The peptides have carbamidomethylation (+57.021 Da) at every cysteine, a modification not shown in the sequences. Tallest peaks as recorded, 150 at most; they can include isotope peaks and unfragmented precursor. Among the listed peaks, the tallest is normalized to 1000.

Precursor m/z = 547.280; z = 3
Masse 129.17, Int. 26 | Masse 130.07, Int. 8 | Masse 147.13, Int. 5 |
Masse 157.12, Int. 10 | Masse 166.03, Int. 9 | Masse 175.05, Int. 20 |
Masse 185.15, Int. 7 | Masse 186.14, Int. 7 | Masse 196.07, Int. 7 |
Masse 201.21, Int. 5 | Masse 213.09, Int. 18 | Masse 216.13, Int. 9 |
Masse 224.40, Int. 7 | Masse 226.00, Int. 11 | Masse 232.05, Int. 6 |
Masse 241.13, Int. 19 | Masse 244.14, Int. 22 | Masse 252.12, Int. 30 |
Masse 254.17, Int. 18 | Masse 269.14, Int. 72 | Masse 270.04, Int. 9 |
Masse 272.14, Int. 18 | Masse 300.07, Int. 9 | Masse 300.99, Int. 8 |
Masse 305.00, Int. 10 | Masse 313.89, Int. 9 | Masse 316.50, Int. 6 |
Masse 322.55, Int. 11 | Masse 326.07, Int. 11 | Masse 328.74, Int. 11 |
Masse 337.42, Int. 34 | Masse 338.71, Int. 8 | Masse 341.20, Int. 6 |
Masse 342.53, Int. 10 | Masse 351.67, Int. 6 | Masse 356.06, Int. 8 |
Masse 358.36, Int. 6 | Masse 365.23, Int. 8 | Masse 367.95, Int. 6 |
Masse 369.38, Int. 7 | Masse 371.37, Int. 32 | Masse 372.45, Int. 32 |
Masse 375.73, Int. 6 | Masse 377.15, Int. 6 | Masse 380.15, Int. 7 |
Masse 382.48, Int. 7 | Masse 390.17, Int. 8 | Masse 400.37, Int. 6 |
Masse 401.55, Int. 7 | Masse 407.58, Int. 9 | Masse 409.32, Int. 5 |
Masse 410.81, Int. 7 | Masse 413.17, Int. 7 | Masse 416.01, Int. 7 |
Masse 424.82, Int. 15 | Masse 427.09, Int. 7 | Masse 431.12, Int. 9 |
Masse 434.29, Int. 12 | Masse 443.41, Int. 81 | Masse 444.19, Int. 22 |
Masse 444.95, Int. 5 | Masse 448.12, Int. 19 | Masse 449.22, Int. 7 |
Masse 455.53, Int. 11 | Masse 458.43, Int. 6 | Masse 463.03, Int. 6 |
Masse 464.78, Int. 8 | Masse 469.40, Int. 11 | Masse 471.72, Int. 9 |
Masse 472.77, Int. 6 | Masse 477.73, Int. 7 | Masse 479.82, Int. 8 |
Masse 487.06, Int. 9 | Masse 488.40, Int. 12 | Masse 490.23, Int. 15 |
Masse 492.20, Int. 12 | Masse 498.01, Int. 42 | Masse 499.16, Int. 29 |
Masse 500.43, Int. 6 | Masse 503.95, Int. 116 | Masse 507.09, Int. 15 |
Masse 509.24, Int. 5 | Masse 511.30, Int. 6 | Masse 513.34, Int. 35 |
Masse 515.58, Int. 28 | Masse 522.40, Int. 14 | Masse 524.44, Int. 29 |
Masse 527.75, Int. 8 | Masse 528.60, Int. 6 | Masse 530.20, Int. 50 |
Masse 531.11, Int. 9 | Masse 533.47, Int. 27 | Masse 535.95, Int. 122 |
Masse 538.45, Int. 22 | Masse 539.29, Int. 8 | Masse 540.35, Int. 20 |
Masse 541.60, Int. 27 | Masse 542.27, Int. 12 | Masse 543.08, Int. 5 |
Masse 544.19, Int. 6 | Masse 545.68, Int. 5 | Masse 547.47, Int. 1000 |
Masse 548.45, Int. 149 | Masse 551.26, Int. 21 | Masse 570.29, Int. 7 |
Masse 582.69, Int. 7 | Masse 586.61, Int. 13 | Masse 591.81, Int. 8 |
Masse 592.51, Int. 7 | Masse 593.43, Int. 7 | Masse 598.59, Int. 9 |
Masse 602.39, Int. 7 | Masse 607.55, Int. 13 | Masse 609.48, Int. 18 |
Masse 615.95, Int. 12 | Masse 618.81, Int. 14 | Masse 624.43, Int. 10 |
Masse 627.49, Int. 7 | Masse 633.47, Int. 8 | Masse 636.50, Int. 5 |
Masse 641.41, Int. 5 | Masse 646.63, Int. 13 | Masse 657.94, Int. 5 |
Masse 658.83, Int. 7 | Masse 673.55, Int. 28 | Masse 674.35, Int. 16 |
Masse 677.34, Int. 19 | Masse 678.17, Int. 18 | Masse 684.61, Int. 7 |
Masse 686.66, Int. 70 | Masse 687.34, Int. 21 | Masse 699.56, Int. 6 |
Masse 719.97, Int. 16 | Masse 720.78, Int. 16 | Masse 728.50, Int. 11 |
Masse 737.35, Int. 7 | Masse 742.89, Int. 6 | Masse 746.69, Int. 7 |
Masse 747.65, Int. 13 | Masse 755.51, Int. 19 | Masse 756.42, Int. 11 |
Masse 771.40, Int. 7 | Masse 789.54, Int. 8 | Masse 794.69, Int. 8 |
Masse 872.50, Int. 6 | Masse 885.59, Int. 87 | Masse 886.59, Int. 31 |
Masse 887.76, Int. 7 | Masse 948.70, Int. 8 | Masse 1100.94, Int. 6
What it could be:
1. MHGTLSQPDSSKPVR | 99%
Molecular formula: C68H114N22O23S
Theoretical neutral mass: 1638.8148 Da
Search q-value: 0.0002
From protein: ABC3 transporter permease C-terminal domain-containing protein (Mchl_2544, B7L2A1)
Position in protein: 1-15
Organism: Methylorubrum extorquens
Precursor neutral mass: 1638.818 Da
Residues whose order the peaks leave open: P8-D9, S11-K12, P13-V14
Assigned peaks:
157.12,y1-H2O
175.05,y1
241.13,a2
269.14,b2
326.07,b3
337.42,y6(2+)
371.37,y3
443.41,y8(2+)
503.95,y14(3+)
522.40,b5-H2O
540.35,b5
541.60,prec-H2O(3+)
551.26,y10(2+)
586.61,y5
607.55,y11(2+)
627.49,b6
673.55,y6
686.66,y13(2+)
755.51,b7
756.42,b7 13C
885.59,y8
886.59,y8 13C

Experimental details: Organism: Methylorubrum extorquens PA1. Cleavage enzyme: trypsin. Acquisition details: instrument Orbitrap Fusion, fragmentation HCD. MS2 resolution: low (0.5 m/z tolerance).